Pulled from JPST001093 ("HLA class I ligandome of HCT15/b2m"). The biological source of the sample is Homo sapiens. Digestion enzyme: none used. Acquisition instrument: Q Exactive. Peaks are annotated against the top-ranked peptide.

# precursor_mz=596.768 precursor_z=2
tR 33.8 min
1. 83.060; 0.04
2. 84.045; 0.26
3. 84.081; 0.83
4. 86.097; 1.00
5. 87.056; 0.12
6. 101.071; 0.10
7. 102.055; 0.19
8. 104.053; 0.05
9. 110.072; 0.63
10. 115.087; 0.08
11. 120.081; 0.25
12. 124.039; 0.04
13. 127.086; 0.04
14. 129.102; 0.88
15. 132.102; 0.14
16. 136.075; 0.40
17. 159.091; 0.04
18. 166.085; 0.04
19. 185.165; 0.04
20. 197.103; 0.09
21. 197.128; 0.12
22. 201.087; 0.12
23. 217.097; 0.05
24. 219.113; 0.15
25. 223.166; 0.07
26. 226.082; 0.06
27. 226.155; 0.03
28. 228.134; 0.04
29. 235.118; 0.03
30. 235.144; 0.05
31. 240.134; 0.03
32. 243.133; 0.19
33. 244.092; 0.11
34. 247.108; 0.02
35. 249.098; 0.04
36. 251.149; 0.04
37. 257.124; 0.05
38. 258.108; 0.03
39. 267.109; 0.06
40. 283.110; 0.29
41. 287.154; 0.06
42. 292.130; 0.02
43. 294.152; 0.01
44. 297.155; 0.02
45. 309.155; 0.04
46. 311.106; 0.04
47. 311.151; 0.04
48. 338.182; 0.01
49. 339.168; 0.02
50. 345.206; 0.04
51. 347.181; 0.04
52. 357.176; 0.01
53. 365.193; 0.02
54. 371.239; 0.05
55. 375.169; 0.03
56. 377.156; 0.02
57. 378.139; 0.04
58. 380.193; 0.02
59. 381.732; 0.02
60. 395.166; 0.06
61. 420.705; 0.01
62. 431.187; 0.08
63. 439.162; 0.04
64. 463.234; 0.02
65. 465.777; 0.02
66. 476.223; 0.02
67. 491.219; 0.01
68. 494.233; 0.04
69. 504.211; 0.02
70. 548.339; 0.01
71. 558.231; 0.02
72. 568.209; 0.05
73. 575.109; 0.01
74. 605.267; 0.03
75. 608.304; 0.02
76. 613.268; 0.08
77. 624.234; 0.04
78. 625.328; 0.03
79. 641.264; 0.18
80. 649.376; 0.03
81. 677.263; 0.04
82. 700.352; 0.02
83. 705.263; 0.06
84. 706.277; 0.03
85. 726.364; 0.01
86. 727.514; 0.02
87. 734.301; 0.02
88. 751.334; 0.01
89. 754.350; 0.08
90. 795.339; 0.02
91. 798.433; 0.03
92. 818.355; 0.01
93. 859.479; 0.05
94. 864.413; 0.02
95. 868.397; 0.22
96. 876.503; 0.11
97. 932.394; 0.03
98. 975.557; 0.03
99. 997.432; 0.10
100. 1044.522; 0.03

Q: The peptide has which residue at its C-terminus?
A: L/I = leucine or isoleucine.

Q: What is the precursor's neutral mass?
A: From (m/z − 1.00728) × 2 we get 1191.521 Da.

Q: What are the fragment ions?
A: y1 +I at 132.102, y5 at 625.328, b2 +M(ox)Y at 311.106, b3 +Q at 439.162, b4 +E at 568.209, b5 +H at 705.263, b6 +I at 818.355, b7 +N at 932.394, y2-H2O at 243.133, y3-H2O at 357.176, y5-NH3 at 608.304, y7-H2O at 864.413, b2-CH4SO at 247.108, b4-CH4SO at 504.211, b5-CH4SO at 641.264, b6-CH4SO at 754.350, b7-CH4SO at 868.397, b8-CH4SO at 997.432, a2 at 283.110, int. HIN at 365.193, int. QEH-H2O at 377.156, int. EHI at 380.193, int. QEH at 395.166, int. EHIN at 494.233, int. YQEH at 558.231, imm. E-H2O at 84.045, imm. L/I at 86.097, imm. N at 87.056, imm. Q at 101.071, imm. E at 102.055, imm. M at 104.053, imm. H at 110.072, imm. Y at 136.075

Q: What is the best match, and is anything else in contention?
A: {"M(ox)YQEHINEI": 0.99}

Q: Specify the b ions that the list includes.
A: b2, b3, b4, b5, b6 and b7.